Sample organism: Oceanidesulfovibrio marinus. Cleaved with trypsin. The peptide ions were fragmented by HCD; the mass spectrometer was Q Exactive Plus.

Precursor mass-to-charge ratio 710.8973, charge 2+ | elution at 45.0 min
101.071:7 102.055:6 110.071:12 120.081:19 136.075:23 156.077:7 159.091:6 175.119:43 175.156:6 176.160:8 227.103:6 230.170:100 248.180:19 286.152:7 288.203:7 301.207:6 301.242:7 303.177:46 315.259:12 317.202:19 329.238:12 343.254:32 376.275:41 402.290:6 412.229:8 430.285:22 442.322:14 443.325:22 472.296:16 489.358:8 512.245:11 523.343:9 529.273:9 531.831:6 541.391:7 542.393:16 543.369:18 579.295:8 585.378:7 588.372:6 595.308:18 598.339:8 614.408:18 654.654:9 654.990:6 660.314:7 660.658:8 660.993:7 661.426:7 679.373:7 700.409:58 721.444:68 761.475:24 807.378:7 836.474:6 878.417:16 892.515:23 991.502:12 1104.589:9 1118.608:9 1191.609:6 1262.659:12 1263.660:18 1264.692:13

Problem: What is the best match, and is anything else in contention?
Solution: (+229.16)-SLIAFMPEQR (99%)

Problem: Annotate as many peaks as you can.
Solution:
101.071  Q immonium
102.055  E immonium
120.081  F immonium
175.119  y1
230.170  tag ion
286.152  y2-NH3
303.177  y2
317.202  b1
402.290  a2
430.285  b2
512.245  y4-NH3
529.273  y4
543.369  b3
614.408  b4
660.314  y5
761.475  b5
807.378  y6
878.417  y7
892.515  b6
991.502  y8
1104.589  y9
1118.608  b8